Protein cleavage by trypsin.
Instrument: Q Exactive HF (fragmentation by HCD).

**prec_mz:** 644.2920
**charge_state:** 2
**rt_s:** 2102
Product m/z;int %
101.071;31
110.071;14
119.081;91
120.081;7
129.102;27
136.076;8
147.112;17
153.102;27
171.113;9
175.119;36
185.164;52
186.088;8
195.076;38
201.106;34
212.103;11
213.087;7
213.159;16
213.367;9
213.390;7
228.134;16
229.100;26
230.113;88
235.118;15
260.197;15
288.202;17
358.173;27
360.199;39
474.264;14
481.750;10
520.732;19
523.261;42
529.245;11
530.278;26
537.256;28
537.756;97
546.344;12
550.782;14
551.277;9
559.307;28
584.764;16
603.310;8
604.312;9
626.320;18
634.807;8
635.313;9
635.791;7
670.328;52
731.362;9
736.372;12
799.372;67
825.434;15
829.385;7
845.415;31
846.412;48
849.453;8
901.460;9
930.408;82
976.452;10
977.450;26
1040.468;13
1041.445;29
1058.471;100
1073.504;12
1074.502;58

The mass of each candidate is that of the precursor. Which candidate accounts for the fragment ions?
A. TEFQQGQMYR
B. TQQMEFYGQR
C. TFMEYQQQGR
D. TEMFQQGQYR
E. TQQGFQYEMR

B. The matched b and y ions number 2 for A, 9 for B, 2 for C, 3 for D and 5 for E.

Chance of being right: 99%
Assigned peaks: y8 (1058.471) | b2 (230.113) | y7 (930.408) | y6 (799.372) | y5 (670.328) | y4 (523.261) | y3 (360.199) | y1 (175.119) | Q immonium (101.071) | y8-NH3 (1041.445) | b3 (358.173) | y8-H2O++ (520.732) | y9-H2O++ (584.764) | y8-H2O (1040.468) | b2-H2O (212.103) | Y immonium (136.076) | F immonium (120.081) | b2-NH3 (213.087)
Another precursor seems to contribute: VIPMNQEGELR/2 at m/z 643.33, with b2 (213.159) | y2 (288.202) | y4 (474.264) | y5 (603.310) | y6 (731.362) | y7 (845.415) | y8 (976.452) | y9 (1073.504)